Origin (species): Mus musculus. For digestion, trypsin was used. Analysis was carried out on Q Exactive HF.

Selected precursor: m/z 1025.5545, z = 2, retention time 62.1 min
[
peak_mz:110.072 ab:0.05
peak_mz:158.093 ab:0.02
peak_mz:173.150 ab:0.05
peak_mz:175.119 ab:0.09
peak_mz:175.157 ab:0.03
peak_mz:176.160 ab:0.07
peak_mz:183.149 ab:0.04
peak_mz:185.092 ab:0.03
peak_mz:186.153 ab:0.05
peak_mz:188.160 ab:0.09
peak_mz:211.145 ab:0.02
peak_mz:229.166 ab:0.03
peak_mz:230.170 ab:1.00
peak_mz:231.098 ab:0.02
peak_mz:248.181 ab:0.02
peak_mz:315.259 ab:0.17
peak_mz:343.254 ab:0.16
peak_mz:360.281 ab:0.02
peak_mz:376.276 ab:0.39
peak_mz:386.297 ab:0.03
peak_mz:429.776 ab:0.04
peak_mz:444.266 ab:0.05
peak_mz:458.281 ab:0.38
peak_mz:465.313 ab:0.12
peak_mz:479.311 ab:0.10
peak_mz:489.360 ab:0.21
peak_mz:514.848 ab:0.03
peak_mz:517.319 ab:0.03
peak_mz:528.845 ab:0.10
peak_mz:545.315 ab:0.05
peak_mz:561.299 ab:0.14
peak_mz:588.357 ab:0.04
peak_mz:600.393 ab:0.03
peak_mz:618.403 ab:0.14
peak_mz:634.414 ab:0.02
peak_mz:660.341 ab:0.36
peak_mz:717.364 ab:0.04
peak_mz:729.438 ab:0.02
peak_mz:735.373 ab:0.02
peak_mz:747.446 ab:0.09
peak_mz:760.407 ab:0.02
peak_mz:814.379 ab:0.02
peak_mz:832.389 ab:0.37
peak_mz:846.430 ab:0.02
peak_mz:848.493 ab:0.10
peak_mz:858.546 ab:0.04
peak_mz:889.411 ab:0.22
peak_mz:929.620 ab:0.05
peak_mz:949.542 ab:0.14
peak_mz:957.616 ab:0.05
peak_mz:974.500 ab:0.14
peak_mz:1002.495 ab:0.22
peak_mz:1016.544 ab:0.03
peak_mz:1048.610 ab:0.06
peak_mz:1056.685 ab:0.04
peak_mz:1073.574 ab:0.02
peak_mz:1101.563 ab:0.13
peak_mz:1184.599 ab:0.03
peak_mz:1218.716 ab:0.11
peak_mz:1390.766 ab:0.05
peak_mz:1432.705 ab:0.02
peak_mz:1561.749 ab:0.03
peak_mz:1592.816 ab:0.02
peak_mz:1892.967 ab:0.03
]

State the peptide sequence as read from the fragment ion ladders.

The precursor appears at m/z 1025.5545 with charge 2+; its neutral mass is 2049.094 Da.

The y ions, taken from the C-terminus, build up from water plus a proton (19.018):
y1 376.276: +357.258 = K(+229.16)
y2 489.360: +113.084 = L/I
y3 618.403: +129.043 = E
y4 747.446: +129.043 = E
y5 848.493: +101.047 = T
y6 949.542: +101.049 = T
y7 1048.610: +99.068 = V
y9 1218.716: +170.106 = a gap, perhaps A + V, or G + L/I
y11 1390.766: +172.050 = a gap, perhaps D + G
y13 1592.816: +202.050 = a gap, perhaps D + S
Difference between MH+ and the last y ion: 457.29 = a gap, perhaps D + L/I, or E + V, after taking off the terminal +229.16

Here is the b series, read from the N-terminus and starting from a proton (1.007):
b1 343.254: +342.247 = L/I with the terminal +229.16
b2 458.281: +115.027 = D
b3 545.315: +87.034 = S
b4 660.341: +115.026 = D
b5 717.364: +57.023 = G
b6 832.389: +115.025 = D
b7 889.411: +57.022 = G
b8 1002.495: +113.084 = L/I
b9 1101.563: +99.068 = V
b ion 1432.705: +331.142 = a gap that this step does not resolve
b ion 1561.749: +129.044 = E
Spacing between the final b ion and MH+ minus water: 470.34 = a gap, perhaps K(+229.16) + L/I

Answer: the peptide is [TMT6plex]-IDSDGDGLVTTEELK[TMT6plex], with calculated mass 2049.088 Da. Telling L from I takes more than these masses.

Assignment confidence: 0.99
Fragment annotation: y1 (376.28), y2 (489.36), y3 (618.40), y4 (747.45), y5 (848.49), y6 (949.54), y7 (1048.61), y9 (1218.72), y11 (1390.77), y13 (1592.82), b1 (343.25), b2 (458.28), b3 (545.32), b4 (660.34), b5 (717.36), b6 (832.39), b7 (889.41), b8 (1002.50), b9 (1101.56), b12 (1432.71), b13 (1561.75), y3-H2O (600.39), y4-H2O (729.44), b6-H2O (814.38), b10-H2O (1184.60), a1 (315.26), a3 (517.32), a8 (974.50), a9 (1073.57), prec-H2O²⁺ (1016.54), internal TE (231.10), tag ion (230.17)